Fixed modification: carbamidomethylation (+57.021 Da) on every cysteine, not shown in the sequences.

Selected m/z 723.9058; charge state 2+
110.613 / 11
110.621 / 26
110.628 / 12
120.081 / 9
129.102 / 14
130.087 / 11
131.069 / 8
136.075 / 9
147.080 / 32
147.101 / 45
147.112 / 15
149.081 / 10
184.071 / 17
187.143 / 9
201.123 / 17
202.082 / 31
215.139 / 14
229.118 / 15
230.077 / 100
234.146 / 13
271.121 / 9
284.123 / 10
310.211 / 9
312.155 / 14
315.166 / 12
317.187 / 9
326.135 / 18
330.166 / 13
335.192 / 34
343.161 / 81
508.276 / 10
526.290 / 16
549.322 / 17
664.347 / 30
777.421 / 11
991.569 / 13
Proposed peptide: NDLLTILDTLTSK (confidence 99%)
Mods: none
Molecular formula: C63H111N15O23
Theoretical neutral mass: 1445.7977 Da
Precursor error: -0.5 ppm
Intensity explained: 68%
Backbone bonds with an ion: 9 of 12
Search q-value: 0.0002
Protein: Laminin subunit beta-4 (LAMB4, A4D0S4)
Residues: 1340-1352
Neutral mass: 1445.797 Da
What each peak is:
- b2, 230.077
- b3, 343.161
- y3, 335.192
- a2, 202.082
- y6, 664.347
- b3-17, 326.135
- internal-DL-28, 201.123
- y5, 549.322
- y1, 147.112
- internal-DL, 229.118
- internal-LDT-18, 312.155
- internal-LT, 215.139
- y1-18, 129.102
- y9, 991.569
- y2, 234.146
- internal-LDT, 330.166
- a3, 315.166
- y7, 777.421
- y1-17, 130.087
- internal-LT-28, 187.143
- y3-18, 317.187

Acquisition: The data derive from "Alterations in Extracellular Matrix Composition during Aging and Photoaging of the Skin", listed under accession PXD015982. Taxonomy: Homo sapiens. Experimental condition: material: skin, hip. Protease: trypsin. Instrument for these spectra: LTQ Orbitrap Velos.